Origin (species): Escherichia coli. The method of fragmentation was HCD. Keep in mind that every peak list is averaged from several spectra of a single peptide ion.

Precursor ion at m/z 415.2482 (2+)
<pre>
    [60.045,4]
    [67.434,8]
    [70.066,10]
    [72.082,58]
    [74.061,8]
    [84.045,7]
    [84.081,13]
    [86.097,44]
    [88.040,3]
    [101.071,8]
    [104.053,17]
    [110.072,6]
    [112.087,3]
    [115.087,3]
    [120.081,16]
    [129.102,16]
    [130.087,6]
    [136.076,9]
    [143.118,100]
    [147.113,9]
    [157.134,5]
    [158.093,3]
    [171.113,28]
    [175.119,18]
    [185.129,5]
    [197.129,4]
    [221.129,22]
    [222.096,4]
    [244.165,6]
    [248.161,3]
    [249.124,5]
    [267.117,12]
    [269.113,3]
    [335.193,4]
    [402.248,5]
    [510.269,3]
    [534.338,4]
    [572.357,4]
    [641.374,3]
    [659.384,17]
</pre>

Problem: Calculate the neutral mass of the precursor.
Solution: 828.482 Da; that is (m/z − 1.00728) times 2.

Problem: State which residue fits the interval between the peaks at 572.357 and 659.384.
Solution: The residue matching the gap of 87.027 is serine (S), residue mass 87.032.

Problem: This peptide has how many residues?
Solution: It contains 8 residues.

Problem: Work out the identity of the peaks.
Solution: y1 at 175.119 | y3 at 402.248 | y5 at 572.357 | y6 at 659.384 | b2 at 171.113 | y1-NH3 at 158.093 | y6-H2O at 641.374 | a2 at 143.118 | immonium S at 60.045 | immonium V at 72.082 | immonium Q-NH3 at 84.045 | immonium L/I at 86.097 | immonium Q at 101.071 | immonium R-NH3 at 112.087

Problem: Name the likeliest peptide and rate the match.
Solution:
- AVSGLQVR, 99%

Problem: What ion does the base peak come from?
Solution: Assignment for m/z 143.118: a2, i.e. the first 2 residues (AV), charge 1+, minus CO.

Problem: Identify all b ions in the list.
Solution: b2.

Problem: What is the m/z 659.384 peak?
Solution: It is y6 at m/z 659.384: the last 6 residues (SGLQVR), charge 1+.

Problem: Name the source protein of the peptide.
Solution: Alpha-2-macroglobulin (yfhM, P76578), residues 661 to 668.